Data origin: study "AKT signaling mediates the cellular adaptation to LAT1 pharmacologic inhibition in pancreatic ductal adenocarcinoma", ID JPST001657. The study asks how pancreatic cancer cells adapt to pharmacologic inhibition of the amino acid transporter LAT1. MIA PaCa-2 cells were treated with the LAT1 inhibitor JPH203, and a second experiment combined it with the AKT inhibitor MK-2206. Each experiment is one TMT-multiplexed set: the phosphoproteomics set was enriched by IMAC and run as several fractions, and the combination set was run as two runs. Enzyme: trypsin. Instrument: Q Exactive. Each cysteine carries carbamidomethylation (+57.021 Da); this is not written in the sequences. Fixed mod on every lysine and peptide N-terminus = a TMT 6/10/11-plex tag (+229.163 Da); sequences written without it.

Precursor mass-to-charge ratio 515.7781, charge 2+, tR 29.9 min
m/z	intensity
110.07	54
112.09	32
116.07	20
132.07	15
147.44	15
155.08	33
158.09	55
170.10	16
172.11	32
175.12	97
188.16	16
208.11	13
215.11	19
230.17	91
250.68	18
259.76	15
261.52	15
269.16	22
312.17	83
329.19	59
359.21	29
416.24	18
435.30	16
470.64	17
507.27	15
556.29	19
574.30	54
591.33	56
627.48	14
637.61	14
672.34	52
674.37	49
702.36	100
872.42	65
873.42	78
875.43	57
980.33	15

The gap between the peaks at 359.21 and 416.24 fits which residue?
Spacing 57.03 -> glycine (G), residue mass 57.02.

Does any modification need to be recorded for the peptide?
No modification to report.

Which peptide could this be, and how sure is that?
EGTGQPGR
Estimated confidence: strong

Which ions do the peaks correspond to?
175.12 y1 | 329.19 y3 | 672.34 y7 | 359.21 b1 | 416.24 b2 | 574.30 b4 | 702.36 b5 | 158.09 y1-NH3 | 215.11 y2-NH3 | 312.17 y3-NH3 | 556.29 b4-H2O | 674.37 a5 | 507.27 precursor-NH3 2+ | 155.08 internal-PG | 112.09 immonium R-NH3 | 230.17 cleaved tag

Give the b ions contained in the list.
b1, b2, b4 and b5.

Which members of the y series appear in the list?
y1, y3 and y7.